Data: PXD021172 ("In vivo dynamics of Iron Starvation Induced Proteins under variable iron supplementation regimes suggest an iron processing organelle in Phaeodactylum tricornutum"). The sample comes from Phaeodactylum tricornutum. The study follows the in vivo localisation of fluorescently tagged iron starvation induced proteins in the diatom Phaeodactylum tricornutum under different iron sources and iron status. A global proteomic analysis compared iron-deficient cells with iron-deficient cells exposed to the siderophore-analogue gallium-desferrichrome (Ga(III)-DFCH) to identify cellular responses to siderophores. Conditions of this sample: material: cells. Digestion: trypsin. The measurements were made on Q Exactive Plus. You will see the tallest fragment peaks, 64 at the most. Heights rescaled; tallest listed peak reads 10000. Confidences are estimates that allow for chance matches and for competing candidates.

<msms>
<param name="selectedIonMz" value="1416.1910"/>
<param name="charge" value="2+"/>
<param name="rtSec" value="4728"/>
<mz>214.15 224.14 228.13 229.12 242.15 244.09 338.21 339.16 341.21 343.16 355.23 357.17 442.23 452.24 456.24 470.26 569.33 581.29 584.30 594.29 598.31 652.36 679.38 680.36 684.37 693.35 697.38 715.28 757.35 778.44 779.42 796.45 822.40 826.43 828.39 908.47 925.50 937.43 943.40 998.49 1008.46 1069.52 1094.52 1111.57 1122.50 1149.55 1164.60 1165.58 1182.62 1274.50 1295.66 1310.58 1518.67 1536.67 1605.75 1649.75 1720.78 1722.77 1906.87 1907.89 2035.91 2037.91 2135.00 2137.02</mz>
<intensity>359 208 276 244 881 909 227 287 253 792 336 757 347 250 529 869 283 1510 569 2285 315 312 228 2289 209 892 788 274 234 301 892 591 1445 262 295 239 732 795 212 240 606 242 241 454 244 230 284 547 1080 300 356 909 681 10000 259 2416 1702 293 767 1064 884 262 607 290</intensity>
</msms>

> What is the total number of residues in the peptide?
25 residues.

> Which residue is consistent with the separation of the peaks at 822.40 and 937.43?
Difference 115.03, in line with aspartate (D) (residue mass 115.03).

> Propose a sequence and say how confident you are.
#1 QLIDQVVEWALPESTNADEVSC(cam)TVK, confident, 99%

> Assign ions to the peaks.
214.15 is a2, 224.14 is b2-H2O, 228.13 is int(QV), 229.12 is int(ID), 242.15 is b2, 244.09 is int(DQ), 338.21 is b3-NH3, 343.16 is int(DQV), 355.23 is b3, 357.17 is int(IDQ), 442.23 is int(DQVV), 452.24 is b4-H2O, 456.24 is int(IDQV), 470.26 is b4, 581.29 is b5-NH3, 594.29 is y5, 598.31 is b5, 679.38 is b6-H2O, 680.36 is b6-NH3, 693.35 is y6, 697.38 is b6, 778.44 is b7-H2O, 779.42 is b7-NH3, 796.45 is b7, 822.40 is y7, 908.47 is b8-NH3, 925.50 is b8, 937.43 is y8, 1008.46 is y9, 1111.57 is b9, 1122.50 is y10, 1164.60 is b10-H2O, 1165.58 is b10-NH3, 1182.62 is b10, 1310.58 is y12, 1518.67 is y14-H2O, 1536.67 is y14, 1649.75 is y15, 1720.78 is y16, 1906.87 is y17, 2035.91 is y18, 2135.00 is y19